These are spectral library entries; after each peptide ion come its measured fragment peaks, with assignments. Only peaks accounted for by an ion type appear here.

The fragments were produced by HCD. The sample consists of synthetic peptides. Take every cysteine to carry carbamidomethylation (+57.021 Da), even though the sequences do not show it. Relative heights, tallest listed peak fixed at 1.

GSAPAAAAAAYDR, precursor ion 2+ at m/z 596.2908
<pre>
141.102 <0.013> = internal AP-CO
169.097 <0.035> = internal AP
198.087 <0.076> = b3-H2O
216.098 <0.010> = b3
240.134 <0.033> = internal APA
290.146 <0.012> = y2
311.171 <0.034> = internal APAA
313.150 <0.018> = b4
366.177 <0.019> = b5-H2O
382.208 <0.024> = internal PAAAA
384.188 <0.025> = b5
437.214 <0.048> = b6-H2O
453.209 <0.034> = y3
453.246 <0.015> = internal PAAAAA
455.225 <0.043> = b6
488.746 <1.000> = y10++
508.251 <0.029> = b7-H2O
524.266 <0.128> = y11++
526.262 <0.039> = b7
579.288 <0.019> = b8-H2O
587.287 <0.060> = p-H2O++
650.325 <0.011> = b9-H2O
666.321 <0.153> = y6
668.337 <0.013> = b9
737.358 <0.180> = y7
808.395 <0.128> = y8
879.433 <0.065> = y9
976.485 <0.142> = y10
</pre>
ID confidence: firm, 99%

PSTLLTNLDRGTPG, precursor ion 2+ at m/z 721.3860
<pre>
173.092 <1.000> = y2
185.092 <0.048> = b2
268.129 <0.047> = b3-H2O
286.140 <0.057> = b3
371.228 <0.036> = a4
381.213 <0.044> = b4-H2O
399.224 <0.131> = b4
484.316 <0.040> = a5
487.264 <0.043> = y5
494.296 <0.026> = b5-H2O
512.309 <0.157> = b5
556.307 <0.024> = b10++
584.817 <0.027> = b11++
595.340 <0.027> = b6-H2O
602.290 <0.072> = y6
626.338 <0.141> = b12-H2O++
635.344 <0.695> = b12++
674.868 <0.027> = b13-H2O++
683.870 <0.027> = b13++
712.382 <0.529> = p-H2O++
715.372 <0.056> = y7
829.416 <0.117> = y8
840.485 <0.026> = b8
930.464 <0.291> = y9
955.514 <0.026> = b9
1043.550 <0.135> = y10
1111.611 <0.024> = b10
1156.634 <0.045> = y11
1251.674 <0.027> = b12-H2O
1252.668 <0.038> = b12-H2O isotope
1257.683 <0.049> = y12
1269.680 <0.706> = b12
</pre>
ID confidence: firm, 99%